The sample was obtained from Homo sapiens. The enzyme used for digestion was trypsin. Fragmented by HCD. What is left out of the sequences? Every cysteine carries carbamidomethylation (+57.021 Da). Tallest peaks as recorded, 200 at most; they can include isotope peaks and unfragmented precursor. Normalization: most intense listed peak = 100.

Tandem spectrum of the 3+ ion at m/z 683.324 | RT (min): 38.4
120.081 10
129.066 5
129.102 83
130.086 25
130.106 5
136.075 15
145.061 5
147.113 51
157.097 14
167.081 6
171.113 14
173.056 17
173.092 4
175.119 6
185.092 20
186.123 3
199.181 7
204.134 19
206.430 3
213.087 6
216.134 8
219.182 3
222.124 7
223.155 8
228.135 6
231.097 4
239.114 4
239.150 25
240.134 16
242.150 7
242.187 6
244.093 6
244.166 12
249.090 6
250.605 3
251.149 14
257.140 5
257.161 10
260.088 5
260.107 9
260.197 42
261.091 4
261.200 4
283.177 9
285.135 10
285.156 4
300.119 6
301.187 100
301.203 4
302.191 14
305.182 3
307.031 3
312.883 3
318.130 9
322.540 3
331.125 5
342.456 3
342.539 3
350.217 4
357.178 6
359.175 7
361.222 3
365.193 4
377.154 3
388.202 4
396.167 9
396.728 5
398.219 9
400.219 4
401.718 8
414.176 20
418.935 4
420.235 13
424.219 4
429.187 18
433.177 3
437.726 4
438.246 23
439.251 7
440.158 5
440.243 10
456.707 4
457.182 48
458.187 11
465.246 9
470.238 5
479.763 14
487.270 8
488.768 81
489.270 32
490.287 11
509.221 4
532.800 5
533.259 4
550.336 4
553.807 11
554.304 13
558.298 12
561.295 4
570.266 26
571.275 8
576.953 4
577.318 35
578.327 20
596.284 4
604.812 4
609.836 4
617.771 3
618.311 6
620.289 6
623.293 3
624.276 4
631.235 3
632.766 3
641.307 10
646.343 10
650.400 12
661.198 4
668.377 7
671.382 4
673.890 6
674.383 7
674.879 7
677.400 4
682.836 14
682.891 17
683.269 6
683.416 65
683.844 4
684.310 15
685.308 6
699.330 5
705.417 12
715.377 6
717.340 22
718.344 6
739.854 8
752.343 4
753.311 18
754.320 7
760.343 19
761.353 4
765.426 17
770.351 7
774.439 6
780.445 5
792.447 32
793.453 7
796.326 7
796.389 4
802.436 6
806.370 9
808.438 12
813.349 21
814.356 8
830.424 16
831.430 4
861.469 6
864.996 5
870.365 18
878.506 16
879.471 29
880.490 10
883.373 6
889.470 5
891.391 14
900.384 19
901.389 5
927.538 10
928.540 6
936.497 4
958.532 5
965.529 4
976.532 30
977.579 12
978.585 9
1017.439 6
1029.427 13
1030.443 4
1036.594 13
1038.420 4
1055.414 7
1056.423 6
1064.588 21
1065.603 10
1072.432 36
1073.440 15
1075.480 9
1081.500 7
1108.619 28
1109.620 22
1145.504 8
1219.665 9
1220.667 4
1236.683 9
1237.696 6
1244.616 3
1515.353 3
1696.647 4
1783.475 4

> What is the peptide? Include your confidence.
{"[+43.0058]-EFHLNESGDPSSKSTEIK": "almost certain, 99%"}

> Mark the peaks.
147.11 -> y1; 260.20 -> y2; 490.29 -> y4; 577.32 -> y5; 705.42 -> y6; 792.45 -> y7; 396.73 -> y7++; 879.47 -> y8; 440.24 -> y8++; 976.53 -> y9; 488.77 -> y9++; 618.31 -> y12++; 739.85 -> y14++; 796.39 -> y15++; 576.95 -> y16+++; 173.06 -> b1; 457.18 -> b3; 570.27 -> b4; 813.35 -> b6; 900.38 -> b7; 1072.43 -> b9; 129.10 -> y1-H2O; 130.09 -> y1-NH3; 242.19 -> y2-H2O; 774.44 -> y7-H2O; 861.47 -> y8-H2O; 479.76 -> y9-H2O++; 796.33 -> b6-NH3; 1055.41 -> b9-NH3; 145.06 -> a1; 429.19 -> a3; 260.09 -> internal SGD; 300.12 -> internal DPS; 318.13 -> internal STE; 331.13 -> internal NES; 357.18 -> internal LNE; 365.19 -> internal HLN; 398.22 -> internal FHL; 400.22 -> internal PSSK; 120.08 -> imm F; 130.11 -> y1-H2O isotope; 261.20 -> y2 isotope; 458.19 -> b3 isotope; 489.27 -> y9++ isotope; 571.28 -> b4 isotope; 578.33 -> y5 isotope; 793.45 -> y7 isotope; 814.36 -> b6 isotope; 901.39 -> b7 isotope; 1056.42 -> b9-NH3 isotope; 1073.44 -> b9 isotope